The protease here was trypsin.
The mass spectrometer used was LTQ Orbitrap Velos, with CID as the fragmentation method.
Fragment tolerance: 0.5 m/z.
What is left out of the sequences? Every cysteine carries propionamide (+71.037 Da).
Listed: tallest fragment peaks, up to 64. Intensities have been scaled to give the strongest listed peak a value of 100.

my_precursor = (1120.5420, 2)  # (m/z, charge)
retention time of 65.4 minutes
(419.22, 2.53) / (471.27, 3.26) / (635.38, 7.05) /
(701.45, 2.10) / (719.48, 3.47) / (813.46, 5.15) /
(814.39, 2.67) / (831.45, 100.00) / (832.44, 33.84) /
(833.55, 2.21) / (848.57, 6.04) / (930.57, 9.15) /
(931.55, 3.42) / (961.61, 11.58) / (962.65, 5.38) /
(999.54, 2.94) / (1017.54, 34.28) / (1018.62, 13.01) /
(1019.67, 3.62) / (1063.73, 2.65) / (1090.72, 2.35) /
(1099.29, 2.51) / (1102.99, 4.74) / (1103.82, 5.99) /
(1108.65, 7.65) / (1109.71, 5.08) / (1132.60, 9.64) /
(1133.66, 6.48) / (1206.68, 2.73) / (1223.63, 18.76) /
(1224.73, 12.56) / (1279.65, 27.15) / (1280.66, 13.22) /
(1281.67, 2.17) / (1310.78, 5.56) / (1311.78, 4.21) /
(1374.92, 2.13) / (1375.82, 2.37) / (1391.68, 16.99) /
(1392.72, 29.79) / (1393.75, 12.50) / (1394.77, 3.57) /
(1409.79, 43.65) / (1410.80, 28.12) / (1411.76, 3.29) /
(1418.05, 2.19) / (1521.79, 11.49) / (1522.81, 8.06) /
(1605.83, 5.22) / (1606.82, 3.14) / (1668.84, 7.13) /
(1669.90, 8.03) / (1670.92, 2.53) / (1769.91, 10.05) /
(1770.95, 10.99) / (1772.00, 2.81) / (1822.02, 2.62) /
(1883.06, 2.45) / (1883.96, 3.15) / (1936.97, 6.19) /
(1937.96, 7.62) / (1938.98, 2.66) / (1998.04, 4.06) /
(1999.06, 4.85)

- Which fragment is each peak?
  y7 831.45
b12 1409.79
y9 1017.54
y7 M+1 832.44
y12 1392.72
b12 M+1 1410.80
y11 1279.65
b10 1223.63
b12-H2O 1391.68
y11 M+1 1280.66
y9 M+1 1018.62
b10 M+1 1224.73
y12 M+1 1393.75
b8 961.61
y13 1521.79
y15 M+1 1770.95
y15 1769.91
y10 1132.60
y8 930.57
y13 M+1 1522.81
y14 M+1 1669.90
b9 1108.65
b17 M+1 1937.96
y14 1668.84
y5 635.38
y10 M+1 1133.66
b17 1936.97
b7 848.57
b11 1310.78
b8 M+1 962.65
b14 1605.83
y7-H2O 813.46
b9 M+1 1109.71
y17 M+1 1999.06
b11 M+1 1311.78
y17 1998.04
b6 719.48
y8 M+1 931.55
b4 471.27
y16 M+1 1883.96
b14 M+1 1606.82
b10-NH3 1206.68
y18(2+) 1063.73
b16 1822.02
y3 419.22
y16 1883.06
y12-NH3 1375.82
b9-H2O 1090.72
b6-H2O 701.45

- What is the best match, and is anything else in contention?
  NKDITFELFDSVPVSEDER [very strong]

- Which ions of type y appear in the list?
  y3, y5, y7, y8, y9, y10, y11, y12, y13, y14, y15, y16, y17 and y18.